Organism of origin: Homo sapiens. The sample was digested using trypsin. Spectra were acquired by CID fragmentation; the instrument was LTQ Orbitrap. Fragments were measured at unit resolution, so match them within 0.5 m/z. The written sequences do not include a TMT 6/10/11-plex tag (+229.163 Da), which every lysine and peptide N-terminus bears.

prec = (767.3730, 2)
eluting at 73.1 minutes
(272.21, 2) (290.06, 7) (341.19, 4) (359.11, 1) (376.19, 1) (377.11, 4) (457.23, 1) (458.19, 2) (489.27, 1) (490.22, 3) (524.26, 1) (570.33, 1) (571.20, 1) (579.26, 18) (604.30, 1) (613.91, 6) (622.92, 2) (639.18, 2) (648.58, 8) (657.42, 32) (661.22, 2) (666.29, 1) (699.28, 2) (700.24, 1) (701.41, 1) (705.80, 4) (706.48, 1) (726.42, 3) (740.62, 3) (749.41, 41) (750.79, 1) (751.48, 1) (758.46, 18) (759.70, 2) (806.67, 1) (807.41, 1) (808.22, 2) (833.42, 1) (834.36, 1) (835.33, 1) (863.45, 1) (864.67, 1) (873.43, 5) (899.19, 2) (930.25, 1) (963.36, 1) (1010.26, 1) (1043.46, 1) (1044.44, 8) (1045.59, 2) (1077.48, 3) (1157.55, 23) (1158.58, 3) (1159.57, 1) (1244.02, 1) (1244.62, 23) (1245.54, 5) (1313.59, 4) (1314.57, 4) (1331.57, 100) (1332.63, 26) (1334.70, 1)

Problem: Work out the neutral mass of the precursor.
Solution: Using (m/z − 1.00728) × 2, the mass is 1532.731 Da.

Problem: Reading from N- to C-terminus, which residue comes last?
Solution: That is serine (S).

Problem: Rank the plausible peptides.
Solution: FFDSFGNLSSPS 99%

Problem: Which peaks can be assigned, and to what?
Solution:
290.06,y3
490.22,y5
661.22,y7
726.42,b4
758.46,precursor-H2O++
873.43,b5
1044.44,b7
1045.59,b7 isotope
1157.55,b8 or y11
1244.62,b9
1245.54,b9 isotope
1313.59,b10-H2O
1314.57,b10-NH3
1331.57,b10
1332.63,b10 isotope

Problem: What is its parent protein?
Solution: Hemoglobin subunit epsilon (HBE1, P02100), residues 42 to 53.